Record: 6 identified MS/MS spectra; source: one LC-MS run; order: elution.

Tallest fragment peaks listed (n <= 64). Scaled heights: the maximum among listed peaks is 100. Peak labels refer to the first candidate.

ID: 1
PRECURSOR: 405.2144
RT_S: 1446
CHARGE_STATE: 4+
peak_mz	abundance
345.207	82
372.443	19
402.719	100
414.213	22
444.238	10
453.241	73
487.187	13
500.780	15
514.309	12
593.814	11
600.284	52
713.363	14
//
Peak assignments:
mz,ion
345.207,y6^2
402.719,y7^2
414.213,b3
444.238,y8-H2O^2
453.241,y8^2
500.780,y9-H2O^2
514.309,y4-NH3
593.814,y11-H2O^2
600.284,b5
713.363,b6
Likeliest peptide: LHYADLTDASSLRR (highly likely, 90%)
Protein match: GDP-mannose 4,6 dehydratase 2 (MUR1, P93031)

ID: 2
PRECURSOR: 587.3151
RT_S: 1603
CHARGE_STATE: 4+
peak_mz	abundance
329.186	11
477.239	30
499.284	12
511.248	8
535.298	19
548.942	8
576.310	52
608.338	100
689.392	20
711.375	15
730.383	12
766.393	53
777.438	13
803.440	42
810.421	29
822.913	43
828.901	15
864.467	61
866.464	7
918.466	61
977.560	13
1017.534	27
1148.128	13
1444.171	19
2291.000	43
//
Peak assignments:
mz,ion
329.186,b3
499.284,b5
535.298,y5
711.375,y14^2
777.438,y8
810.421,y16^2
864.467,y9
977.560,y10
Likeliest peptide: TQVIGVEPTESDILSGGKPGPHK (highly likely, 90%)

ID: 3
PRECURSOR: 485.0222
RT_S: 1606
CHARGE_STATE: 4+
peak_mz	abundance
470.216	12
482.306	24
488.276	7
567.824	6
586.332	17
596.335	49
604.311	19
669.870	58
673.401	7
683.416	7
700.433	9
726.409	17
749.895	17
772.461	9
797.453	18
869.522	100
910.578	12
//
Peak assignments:
mz,ion
567.824,y10^2
596.335,y11^2
669.870,y12^2
673.401,y5
726.409,y13^2
869.522,y7
Likeliest peptide: ATAELLFGAGHPVIKEQR (highly likely, 90%)

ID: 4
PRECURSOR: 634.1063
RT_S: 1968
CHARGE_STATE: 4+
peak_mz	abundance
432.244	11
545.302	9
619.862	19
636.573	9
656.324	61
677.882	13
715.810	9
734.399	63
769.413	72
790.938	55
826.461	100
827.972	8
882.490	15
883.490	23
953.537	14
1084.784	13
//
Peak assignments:
mz,ion
619.862,y12^2
656.324,b6
734.399,y14^2
769.413,b7
790.938,y15^2
826.461,y16^2
882.490,b8
953.537,b9
Likeliest peptide: KDSPLDIIAINDTGGVKQASHLLK (highly likely, 90%)

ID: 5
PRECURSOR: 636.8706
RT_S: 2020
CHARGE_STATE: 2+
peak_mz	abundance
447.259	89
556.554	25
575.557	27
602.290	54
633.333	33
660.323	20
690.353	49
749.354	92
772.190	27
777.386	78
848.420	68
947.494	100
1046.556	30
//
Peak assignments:
mz,ion
602.290,y6
749.354,y7
848.420,y8
947.494,y9
1046.556,y10
Likeliest peptide: LIVVVFPSGGER (highly likely, 90%)

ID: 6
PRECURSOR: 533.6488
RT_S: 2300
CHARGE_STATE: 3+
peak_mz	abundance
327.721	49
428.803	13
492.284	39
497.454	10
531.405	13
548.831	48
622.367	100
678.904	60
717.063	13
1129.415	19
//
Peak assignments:
mz,ion
327.721,y5^2
492.284,y8^2
548.831,y9^2
622.367,y10^2
678.904,y11^2
Likeliest peptide: EIIFLVDDIPIRR (highly likely, 90%)
Protein match: Probable xyloglucan endotransglucosylase/hydrolase protein 32 (XTH32, Q9SJL9)

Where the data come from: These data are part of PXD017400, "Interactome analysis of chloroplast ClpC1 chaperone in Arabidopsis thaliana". The sample was prepared from Arabidopsis thaliana. Sample details: material: rosette leaf, StrepTactin affinity eluate. The proteins had been digested by trypsin. Note that the instrument was Q Exactive.